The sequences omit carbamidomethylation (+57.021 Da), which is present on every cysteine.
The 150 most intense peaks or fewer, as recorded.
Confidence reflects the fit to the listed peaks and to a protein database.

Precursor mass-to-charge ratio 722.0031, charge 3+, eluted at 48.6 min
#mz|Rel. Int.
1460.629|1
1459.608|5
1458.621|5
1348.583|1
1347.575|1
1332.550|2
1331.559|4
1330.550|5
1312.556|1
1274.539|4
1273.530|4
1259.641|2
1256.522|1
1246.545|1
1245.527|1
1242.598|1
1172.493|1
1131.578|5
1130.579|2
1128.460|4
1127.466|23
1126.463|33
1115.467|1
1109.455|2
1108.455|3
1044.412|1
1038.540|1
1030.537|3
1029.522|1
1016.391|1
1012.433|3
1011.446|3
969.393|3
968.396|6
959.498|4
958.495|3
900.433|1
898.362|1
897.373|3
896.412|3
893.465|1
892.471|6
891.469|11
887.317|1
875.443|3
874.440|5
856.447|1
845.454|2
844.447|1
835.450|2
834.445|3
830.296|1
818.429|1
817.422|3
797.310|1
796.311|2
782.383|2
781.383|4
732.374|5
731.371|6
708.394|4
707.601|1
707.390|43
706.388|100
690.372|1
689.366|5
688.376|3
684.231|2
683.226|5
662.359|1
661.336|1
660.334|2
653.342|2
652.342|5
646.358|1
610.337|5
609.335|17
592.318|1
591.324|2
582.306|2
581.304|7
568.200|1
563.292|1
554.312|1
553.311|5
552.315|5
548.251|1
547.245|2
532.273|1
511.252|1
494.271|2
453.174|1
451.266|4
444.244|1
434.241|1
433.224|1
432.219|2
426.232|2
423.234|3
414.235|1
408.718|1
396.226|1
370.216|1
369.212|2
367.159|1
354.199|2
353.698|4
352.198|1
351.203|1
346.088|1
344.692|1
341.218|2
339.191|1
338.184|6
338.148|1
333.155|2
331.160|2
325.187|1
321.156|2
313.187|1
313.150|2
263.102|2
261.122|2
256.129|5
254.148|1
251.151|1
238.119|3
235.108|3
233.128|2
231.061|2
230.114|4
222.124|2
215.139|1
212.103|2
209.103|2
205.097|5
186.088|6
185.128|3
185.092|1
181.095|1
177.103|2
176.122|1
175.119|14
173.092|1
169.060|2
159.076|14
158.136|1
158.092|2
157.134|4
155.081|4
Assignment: SAATLHAEDDDFGQPGTLYR
Confidence: 99%
Not ruled out: none
Modified residues: none
Elemental formula: C93H138N26O34
Calculated monoisotopic mass: 2162.9869 Da
Error: +0.3 ppm
Matched intensity: 80%
Bonds covered: 18 of 19
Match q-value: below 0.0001
Observed mass: 2162.987 Da
Fragment matches: 175.119: y1; 338.184: y2; 451.266: y3; 552.315: y4; 609.335: y5; 706.388: y6; 353.698: y6^2+; 834.445: y7; 891.469: y8; 1038.540: y9; 159.076: b2; 230.114: b3; 331.160: b4; 444.244: b5; 581.304: b6; 652.342: b7; 781.383: b8; 896.412: b9; 1011.446: b10; 1126.463: b11; 1273.530: b12; 1330.550: b13; 1458.621: b14; 158.092: y1-NH3; 321.156: y2-NH3; 434.241: y3-NH3; 591.324: y5-H2O; 688.376: y6-H2O; 689.366: y6-NH3; 344.692: y6-H2O^2+; 817.422: y7-NH3; 408.718: y7-H2O^2+; 874.440: y8-NH3; 212.103: b3-H2O; 313.150: b4-H2O; 426.232: b5-H2O; 563.292: b6-H2O; 1108.455: b11-H2O; 553.311: a6; 155.081: internal PG; 173.092: internal AT; 177.103: internal FG-CO; 186.088: internal GQ; 205.097: internal FG; 209.103: internal HA; 215.139: internal TL; 231.061: internal DD; 235.108: internal DF-CO; 238.119: internal PGT-H2O; 251.151: internal LH; 256.129: internal PGT; 263.102: internal DF; 333.155: internal FGQ; 338.148: internal HAE; 346.088: internal DDD; 352.198: internal TLH; 369.212: internal PGTL; 423.234: internal ATLH; 453.174: internal HAED; 532.273: internal PGTLY; 176.122: y1 isotope; 339.191: y2 isotope; 354.199: y6^2+ isotope; 370.216: internal PGTL isotope; 554.312: a6 isotope; 582.306: b6 isotope; 610.337: y5 isotope; 653.342: b7 isotope; 690.372: y6-NH3 isotope; 707.390: y6 isotope; 708.394: y6 2nd isotope; 782.383: b8 isotope; 818.429: y7-NH3 isotope; 835.450: y7 isotope; 875.443: y8-NH3 isotope; 892.471: y8 isotope; 1109.455: b11-H2O isotope; 1127.466: b11 isotope; 1128.460: b11 2nd isotope; 1274.539: b12 isotope; 1331.559: b13 isotope; 1332.550: b13 2nd isotope
Likely also present: AIQTANIALDAADR, 2+, precursor 721.88. Ions: 185.128: b2; 313.187: b3; 414.235: b4; 432.219: y4; 547.245: y5; 660.334: y6; 731.371: y7; 844.447: y8; 958.495: y9; 1130.579: y11

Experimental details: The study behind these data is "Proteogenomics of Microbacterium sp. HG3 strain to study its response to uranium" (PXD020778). Sample species: Microbacterium sp. Sample conditions: strain: HG3. Proteolytic enzyme: trypsin. The measurements were made on Q Exactive HF.